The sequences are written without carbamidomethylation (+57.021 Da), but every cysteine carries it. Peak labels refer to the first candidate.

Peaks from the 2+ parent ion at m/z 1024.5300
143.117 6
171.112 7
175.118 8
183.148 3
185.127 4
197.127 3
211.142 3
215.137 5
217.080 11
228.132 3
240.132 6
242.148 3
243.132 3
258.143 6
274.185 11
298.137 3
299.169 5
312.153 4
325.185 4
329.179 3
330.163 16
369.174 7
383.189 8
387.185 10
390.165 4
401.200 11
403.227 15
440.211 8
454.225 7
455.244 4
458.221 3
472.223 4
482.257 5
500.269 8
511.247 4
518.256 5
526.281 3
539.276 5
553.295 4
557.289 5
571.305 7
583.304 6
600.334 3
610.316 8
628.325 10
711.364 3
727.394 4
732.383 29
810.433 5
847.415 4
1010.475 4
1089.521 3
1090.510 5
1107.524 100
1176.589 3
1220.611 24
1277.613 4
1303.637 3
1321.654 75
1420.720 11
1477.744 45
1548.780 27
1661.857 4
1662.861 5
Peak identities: 175.118: y1 | 274.185: y2 | 403.227: y3 | 518.256: y4 | 732.383: y6 | 847.415: y7 | 1010.475: y8 | 1107.524: y9 | 1220.611: y10 | 1321.654: y11 | 1420.720: y12 | 1477.744: y13 | 1548.780: y14 | 1661.857: y15 | 171.112: b2 | 258.143: b3 | 387.185: b4 | 500.269: b5 | 571.305: b6 | 628.325: b7 | 727.394: b8 | 1089.521: y9-H2O | 1303.637: y11-H2O | 240.132: b3-H2O | 369.174: b4-H2O | 482.257: b5-H2O | 553.295: b6-H2O | 610.316: b7-H2O | 810.433: b9-H2O | 143.117: a2 | 600.334: a7 | 183.148: internal LP-CO | 185.127: internal LA | 197.127: internal TL-H2O | 211.142: internal LP | 215.137: internal TL | 217.080: internal SE | 228.132: internal AGV | 242.148: internal LAG | 243.132: internal EL | 312.153: internal SEL-H2O | 329.179: internal AGVT | 330.163: internal SEL | 401.200: internal SELA | 1662.861: y15 M+1
Likeliest peptide: AVSELAGVTLPYDTLDEVR
Conf.: 0.99
PTMs: none
Elemental formula: C90H146N22O32
Precursor error: -0.9 ppm
Explained intensity: 86%
Protein match: NADH-ubiquinone oxidoreductase 75 kDa subunit, mitochondrial (ndufs1, Q5RKM2)
Location: 629-647
Observed mass: 2047.045 Da
Order taken from the database: A1-V2, T14-L15

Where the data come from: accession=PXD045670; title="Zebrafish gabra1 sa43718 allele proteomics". organism=Danio rerio. Conditions of this sample: material: whole brain homogenate. The peptides result from digestion with trypsin. Source instrument: Q Exactive.